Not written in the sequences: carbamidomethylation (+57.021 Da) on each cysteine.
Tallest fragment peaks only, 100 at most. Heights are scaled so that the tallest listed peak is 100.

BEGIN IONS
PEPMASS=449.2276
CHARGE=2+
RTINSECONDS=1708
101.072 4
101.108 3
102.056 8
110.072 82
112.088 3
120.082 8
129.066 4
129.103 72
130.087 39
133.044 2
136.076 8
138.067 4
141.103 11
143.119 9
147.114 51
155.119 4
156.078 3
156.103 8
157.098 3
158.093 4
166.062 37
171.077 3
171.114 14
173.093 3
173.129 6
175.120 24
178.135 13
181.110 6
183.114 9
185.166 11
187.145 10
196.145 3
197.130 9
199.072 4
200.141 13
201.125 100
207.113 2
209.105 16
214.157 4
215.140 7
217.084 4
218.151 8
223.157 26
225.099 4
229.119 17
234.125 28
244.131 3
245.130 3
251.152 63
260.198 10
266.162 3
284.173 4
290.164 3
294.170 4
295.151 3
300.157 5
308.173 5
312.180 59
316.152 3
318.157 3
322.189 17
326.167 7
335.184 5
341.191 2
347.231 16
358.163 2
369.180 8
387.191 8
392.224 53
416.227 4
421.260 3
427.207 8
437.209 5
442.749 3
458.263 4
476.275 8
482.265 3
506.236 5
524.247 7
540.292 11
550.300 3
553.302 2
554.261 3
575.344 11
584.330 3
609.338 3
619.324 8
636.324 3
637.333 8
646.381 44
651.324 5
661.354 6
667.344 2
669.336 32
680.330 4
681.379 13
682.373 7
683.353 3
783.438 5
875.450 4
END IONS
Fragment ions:
y1 +R	175.12
y2 +H	312.18
y3 +D	427.21
y4 +I	540.29
y5 +E	669.34
b2 +DI	229.12
b3 +E	358.16
y1-NH3	158.09
y2-H2O	294.17
y2-NH3	295.15
y5-H2O	651.32
y5-H2O^2+	326.17
a2	201.13
imm E	102.06
imm H	110.07
imm R-NH3	112.09
ID: DIEIDHR
Match confidence: 0.95
Monoisotopic mass: 896.4352 Da
Precursor error: +6.1 ppm
Intensity explained: 30%
Protein: Uncharacterized protein (CAALFM_CR08520CA, A0A1D8PTR1)
Residues: 43-49
Protein's organism: Candida albicans
Precursor neutral mass: 896.441 Da
Stretches of unproven order: D1-I2
Likely also present: LHAVESLK, 2+, precursor 448.77. Ions: y1 147.11, b2 251.15, y2 260.20, b3 322.19, y3 347.23, b4 421.26, y4 476.28, b5 550.30, y5 575.34, b6 637.33, y6 646.38, y7 783.44

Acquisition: Sample origin: Candida albicans. The study examines how loss of the main mitochondrial RNA-degrading complex (mtEXO) changes the mitochondrial proteome of Candida albicans. Proteins from mitochondria isolated from mutant and control strains were compared by LC-MS/MS. Proteins were cut into peptides with trypsin. Run on LTQ Orbitrap Elite, fragmented with HCD.